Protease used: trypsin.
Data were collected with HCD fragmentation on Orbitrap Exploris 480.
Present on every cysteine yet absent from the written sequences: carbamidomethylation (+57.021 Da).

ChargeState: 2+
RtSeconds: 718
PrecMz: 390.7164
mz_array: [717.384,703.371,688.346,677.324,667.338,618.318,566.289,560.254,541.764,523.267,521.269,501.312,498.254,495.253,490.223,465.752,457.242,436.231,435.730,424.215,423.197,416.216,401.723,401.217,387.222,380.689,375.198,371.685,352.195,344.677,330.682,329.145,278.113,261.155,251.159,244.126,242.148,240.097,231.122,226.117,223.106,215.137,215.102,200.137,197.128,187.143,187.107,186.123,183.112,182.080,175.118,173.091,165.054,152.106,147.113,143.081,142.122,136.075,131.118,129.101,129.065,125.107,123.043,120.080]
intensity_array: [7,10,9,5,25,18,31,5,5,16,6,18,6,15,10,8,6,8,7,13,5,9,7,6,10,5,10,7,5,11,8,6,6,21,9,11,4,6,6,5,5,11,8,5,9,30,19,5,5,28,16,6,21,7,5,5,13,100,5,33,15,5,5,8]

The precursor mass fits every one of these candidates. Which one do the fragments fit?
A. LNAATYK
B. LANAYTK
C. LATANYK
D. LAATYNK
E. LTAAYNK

Answer: E
Matched b and y ion counts: 2 for A, 2 for B, 4 for C, 4 for D and 7 for E.

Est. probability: 0.99
Annotated peaks:
mz,ion
147.113,y1
261.155,y2
424.215,y3
495.253,y4
566.289,y5
667.338,y6
215.137,b2
129.101,y1-H2O
244.126,y2-NH3
197.128,b2-H2O
187.143,a2
136.075,Imm-Y